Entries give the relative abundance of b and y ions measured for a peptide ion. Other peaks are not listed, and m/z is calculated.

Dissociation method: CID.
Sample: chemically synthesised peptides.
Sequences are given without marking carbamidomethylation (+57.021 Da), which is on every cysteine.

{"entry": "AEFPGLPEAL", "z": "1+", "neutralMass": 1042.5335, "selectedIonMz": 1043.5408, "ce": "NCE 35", "peakList": {"696.3926": [1.00, "y7"],"615.3137": [0.53, "b6"],"429.2344": [0.42, "y4"],"843.4611": [0.42, "y8"],"912.4462": [0.35, "b9"],"841.4091": [0.09, "b8"],"712.3665": [0.03, "b7"],"542.3184": [0.02, "y5"],"502.2296": [0.01, "b5"],"348.1554": [0.01, "b3"],"599.3399": [0.01, "y6"],"445.2082": [0.01, "b4"],"972.5037": [0.01, "y9"],"332.1816": [0.01, "y3"]}}

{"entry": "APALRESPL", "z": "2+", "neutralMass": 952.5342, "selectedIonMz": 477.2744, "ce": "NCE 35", "peakList": {"441.7558": [1.00, "y8^2+"],"725.3940": [0.55, "b7"],"229.1547": [0.45, "y2"],"785.4516": [0.31, "y7"],"411.7271": [0.23, "b8^2+"],"714.4145": [0.12, "y6"],"601.3304": [0.11, "y5"],"169.0972": [0.08, "b2"],"638.3621": [0.07, "b6"],"393.2294": [0.07, "y7^2+"],"509.3195": [0.06, "b5"],"316.1867": [0.05, "y3"],"240.1343": [0.05, "b3"],"363.2007": [0.03, "b7^2+"],"353.2183": [0.03, "b4"],"445.2293": [0.03, "y4"],"882.5043": [0.01, "y8"],"822.4468": [0.01, "b8"],"319.6847": [0.01, "b6^2+"],"357.7109": [0.01, "y6^2+"],"301.1689": [0.01, "y5^2+"],"255.1634": [0.01, "b5^2+"]}}

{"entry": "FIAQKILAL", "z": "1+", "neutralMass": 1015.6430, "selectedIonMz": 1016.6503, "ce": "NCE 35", "peakList": {"885.5557": [1.00, "b8"],"814.5186": [0.58, "b7"],"701.4344": [0.45, "b6"],"588.3504": [0.10, "b5"],"460.2554": [0.06, "b4"],"756.4978": [0.04, "y7"],"685.4607": [0.04, "y6"],"557.4021": [0.03, "y5"],"332.1969": [0.01, "b3"],"869.5818": [0.01, "y8"],"429.3072": [0.01, "y4"],"316.2231": [0.01, "y3"]}}